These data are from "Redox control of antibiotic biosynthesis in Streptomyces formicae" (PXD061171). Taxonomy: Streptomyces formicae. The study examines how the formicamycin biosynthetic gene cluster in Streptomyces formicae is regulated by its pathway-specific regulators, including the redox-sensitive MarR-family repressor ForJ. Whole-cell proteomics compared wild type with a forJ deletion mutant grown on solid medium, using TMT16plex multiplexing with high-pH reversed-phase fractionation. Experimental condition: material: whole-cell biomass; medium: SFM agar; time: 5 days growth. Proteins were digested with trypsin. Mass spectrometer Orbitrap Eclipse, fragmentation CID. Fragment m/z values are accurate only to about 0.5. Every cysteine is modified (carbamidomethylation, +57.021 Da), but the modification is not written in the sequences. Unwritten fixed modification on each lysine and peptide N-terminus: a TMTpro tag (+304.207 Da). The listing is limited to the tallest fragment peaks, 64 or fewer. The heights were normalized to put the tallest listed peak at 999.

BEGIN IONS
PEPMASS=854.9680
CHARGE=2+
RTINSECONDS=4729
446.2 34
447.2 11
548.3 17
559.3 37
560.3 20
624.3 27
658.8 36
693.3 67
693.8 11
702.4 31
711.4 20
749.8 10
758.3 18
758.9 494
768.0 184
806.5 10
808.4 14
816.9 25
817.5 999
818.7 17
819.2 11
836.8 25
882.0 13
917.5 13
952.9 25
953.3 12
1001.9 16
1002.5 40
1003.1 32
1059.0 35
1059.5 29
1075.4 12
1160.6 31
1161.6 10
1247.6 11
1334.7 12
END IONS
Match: DQPISTTLSSSLVG, fairly confident
Modifications: only the fixed ones
Monoisotopic mass: 1707.9215 Da
Mass error: -0.1 ppm
Bond coverage: 3 of 13
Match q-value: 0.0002
Protein match: Uncharacterized protein (KY5_6404c, A0A291QIL1)
Organism: Streptomyces formicae
Residues whose order the peaks leave open: D1-L8, S11-L12, V13-G14
Peaks accounted for: 1160.6 [b8]; 1334.7 [b10]; 768.0 [b12(2+)]; 817.5 [a5]